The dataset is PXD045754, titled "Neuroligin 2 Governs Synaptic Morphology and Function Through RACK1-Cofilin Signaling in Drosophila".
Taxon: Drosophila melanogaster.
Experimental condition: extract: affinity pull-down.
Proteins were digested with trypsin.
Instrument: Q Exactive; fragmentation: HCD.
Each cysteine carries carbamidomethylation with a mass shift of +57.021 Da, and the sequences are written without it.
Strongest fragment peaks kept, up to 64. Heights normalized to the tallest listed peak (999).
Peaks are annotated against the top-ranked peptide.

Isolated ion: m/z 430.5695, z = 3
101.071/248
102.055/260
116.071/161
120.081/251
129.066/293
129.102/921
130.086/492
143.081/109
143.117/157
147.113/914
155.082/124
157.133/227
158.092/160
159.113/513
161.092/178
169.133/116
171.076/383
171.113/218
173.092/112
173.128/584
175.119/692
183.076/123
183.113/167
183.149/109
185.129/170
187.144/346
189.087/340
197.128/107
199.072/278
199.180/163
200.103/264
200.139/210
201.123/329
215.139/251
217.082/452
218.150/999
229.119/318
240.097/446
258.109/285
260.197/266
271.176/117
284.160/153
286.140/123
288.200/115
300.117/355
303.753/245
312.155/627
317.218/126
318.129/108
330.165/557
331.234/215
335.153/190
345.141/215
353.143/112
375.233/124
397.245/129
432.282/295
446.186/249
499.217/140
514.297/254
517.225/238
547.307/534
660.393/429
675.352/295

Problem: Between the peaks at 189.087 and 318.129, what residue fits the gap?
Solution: Difference 129.042, in line with glutamate (E) (residue mass 129.043).

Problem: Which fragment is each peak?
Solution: immonium Q at 101.07 | immonium E at 102.06 | y1-H2O at 129.10 | y1-NH3 at 130.09 | y1 at 147.11 | a2 at 161.09 | b2-H2O at 171.08 | b2 at 189.09 | y2-H2O at 200.14 | y2-NH3 at 201.12 | y2 at 218.15 | b3-H2O at 300.12 | internal LDT-H2O at 312.16 | b3 at 318.13 | internal LDT at 330.17 | y3 at 331.23 | internal SEQ at 345.14 | y4 at 432.28 | b4 at 446.19 | b5-H2O at 499.22 | b5 at 517.23 | y5 at 547.31 | y6 at 660.39

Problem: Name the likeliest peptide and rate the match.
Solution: TSEQALLDTIAK
Estimated confidence: very strong
Could also be: none

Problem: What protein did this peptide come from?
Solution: ATP synthase subunit alpha, mitochondrial (blw, P35381), residues 516 to 527.

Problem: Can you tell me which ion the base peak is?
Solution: The signal at m/z 218.150 corresponds to y2, namely the last 2 residues (AK), charge 1+.

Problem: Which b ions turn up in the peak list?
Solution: b2, b3, b4 and b5.

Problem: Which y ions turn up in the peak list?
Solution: y1, y2, y3, y4, y5 and y6.